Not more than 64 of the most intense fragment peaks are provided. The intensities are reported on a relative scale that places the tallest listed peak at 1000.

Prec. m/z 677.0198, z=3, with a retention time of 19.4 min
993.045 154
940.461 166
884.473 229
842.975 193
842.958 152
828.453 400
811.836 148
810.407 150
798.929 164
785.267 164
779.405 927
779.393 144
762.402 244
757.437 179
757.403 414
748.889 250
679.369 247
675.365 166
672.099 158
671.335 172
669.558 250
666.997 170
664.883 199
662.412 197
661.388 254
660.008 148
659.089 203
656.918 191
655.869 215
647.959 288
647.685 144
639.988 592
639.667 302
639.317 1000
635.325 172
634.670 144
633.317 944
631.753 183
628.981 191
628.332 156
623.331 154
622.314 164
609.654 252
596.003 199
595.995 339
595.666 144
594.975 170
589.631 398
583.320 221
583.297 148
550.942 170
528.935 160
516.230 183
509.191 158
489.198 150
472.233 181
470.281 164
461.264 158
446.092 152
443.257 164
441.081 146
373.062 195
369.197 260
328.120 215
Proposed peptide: [+42.0106]-SDTAVADTRRLNSKPQDL, probability 0.60; or something else, probability 0.40
Observed mass: 2028.038 Da
Peak annotations: b14++ at 779.405; y13++ at 757.403; y13-NH3++ at 748.889; y16-NH3++ at 884.473; b3-H2O at 328.120; y11-NH3++ at 655.869; b5 at 516.230; y4 at 472.233; precursor-NH3+++ at 671.335; b17-H2O++ at 940.461

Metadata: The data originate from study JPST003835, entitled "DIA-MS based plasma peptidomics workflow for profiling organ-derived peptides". organism=Mus musculus. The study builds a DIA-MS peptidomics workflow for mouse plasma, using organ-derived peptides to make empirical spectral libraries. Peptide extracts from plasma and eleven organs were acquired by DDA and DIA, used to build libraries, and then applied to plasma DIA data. The sample: material: plasma; extract: endogenous peptide extract. No digest: the peptides were measured without adding a protease. Which instrument? timsTOF HT.